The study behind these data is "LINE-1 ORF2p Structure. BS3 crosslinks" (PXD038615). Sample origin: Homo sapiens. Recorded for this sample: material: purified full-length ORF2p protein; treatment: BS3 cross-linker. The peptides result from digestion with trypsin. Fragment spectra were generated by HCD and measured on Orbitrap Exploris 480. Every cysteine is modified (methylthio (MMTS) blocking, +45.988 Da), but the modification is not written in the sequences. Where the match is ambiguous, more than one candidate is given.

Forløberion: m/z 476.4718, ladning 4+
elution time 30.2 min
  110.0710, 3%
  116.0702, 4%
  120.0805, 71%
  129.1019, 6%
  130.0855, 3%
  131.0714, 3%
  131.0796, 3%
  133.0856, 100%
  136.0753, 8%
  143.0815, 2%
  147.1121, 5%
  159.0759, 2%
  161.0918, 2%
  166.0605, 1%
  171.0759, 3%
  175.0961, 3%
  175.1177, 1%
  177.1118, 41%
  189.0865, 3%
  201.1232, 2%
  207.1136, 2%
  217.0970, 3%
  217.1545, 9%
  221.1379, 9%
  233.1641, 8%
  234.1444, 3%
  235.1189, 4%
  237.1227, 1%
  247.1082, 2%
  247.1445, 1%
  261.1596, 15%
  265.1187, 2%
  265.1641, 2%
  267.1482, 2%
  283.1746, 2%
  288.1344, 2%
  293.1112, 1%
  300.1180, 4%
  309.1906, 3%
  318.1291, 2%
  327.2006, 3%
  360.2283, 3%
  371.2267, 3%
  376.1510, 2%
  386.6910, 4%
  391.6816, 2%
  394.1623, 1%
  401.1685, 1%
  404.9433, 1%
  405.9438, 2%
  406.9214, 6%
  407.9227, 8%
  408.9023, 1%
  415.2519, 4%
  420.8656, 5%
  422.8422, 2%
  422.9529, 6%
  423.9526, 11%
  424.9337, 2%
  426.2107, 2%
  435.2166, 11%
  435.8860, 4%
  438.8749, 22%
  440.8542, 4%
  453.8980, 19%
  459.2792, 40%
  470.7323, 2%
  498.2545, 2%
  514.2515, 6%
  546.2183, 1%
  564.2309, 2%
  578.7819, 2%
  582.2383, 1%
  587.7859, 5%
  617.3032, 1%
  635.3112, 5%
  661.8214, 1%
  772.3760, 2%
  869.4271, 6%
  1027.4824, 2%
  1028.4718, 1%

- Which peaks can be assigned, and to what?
  147.1121	y1
234.1444	y2
498.2545	y4
635.3112	y5
772.3760	y6
386.6910	y6^2
869.4271	y7
435.2166	y7^2
470.7323	y8^2
1027.4824	y9
514.2515	y9^2
587.7859	y10^2
189.0865	b2
318.1291	b3
582.2383	b5
129.1019	y1-H2O
130.0855	y1-NH3
617.3032	y5-H2O
426.2107	y7-H2O^2
578.7819	y10-H2O^2
171.0759	b2-H2O
300.1180	b3-H2O
564.2309	b5-H2O
161.0918	a2
376.1510	int. TEY-H2O
394.1623	int. TEY
110.0710	Imm-H
120.0805	Imm-F
136.0753	Imm-Y

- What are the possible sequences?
  STEYTFFSAPHHTYSK - high

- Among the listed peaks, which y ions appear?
  y1, y2, y4, y5, y6, y7, y8, y9 and y10.